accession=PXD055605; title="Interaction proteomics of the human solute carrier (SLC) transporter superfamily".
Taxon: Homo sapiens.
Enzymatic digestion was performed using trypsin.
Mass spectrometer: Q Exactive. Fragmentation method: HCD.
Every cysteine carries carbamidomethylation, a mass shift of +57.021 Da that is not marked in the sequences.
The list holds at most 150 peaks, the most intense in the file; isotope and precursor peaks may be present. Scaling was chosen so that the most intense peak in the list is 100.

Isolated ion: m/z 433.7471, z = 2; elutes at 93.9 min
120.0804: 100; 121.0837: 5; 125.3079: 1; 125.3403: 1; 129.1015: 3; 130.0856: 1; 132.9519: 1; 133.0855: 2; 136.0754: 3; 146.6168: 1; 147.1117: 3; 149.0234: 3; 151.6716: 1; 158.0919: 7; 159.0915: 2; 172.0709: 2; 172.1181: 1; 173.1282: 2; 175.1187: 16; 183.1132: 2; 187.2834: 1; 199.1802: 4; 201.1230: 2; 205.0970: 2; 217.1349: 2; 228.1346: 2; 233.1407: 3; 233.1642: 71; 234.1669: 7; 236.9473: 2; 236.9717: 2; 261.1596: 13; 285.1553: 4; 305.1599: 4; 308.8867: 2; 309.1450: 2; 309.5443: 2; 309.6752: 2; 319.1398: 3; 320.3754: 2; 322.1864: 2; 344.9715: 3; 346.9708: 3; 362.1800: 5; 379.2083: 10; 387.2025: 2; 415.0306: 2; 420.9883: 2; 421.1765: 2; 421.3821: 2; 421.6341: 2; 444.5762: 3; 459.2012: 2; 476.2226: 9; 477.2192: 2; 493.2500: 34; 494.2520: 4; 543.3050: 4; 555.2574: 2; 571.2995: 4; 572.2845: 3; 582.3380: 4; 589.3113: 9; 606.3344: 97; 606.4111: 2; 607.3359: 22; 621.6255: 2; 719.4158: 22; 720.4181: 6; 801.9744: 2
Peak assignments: 120.0804 -> immonium F, 121.0837 -> immonium F 13C, 158.0919 -> y1-NH3, 172.0709 -> internal NG, 175.1187 -> y1, 205.0970 -> internal GF, 228.1346 -> internal LN, 233.1642 -> a2, 234.1669 -> a2 13C, 261.1596 -> b2, 285.1553 -> internal LNG, 305.1599 -> y2-NH3, 319.1398 -> internal NGF, 322.1864 -> y2, 362.1800 -> y3-NH3, 379.2083 -> y3, 476.2226 -> y4-NH3, 493.2500 -> y4, 494.2520 -> y4 13C, 589.3113 -> y5-NH3, 606.3344 -> y5, 607.3359 -> y5 13C, 719.4158 -> y6, 720.4181 -> y6 13C
Putative peptide: FLLNGFR
Estimated confidence: 0.99
Formula: C42H63N11O9
Mass error: -1.6 ppm
Source protein: RAF proto-oncogene serine/threonine-protein kinase (RAF1, P04049)
Precursor neutral mass: 865.480 Da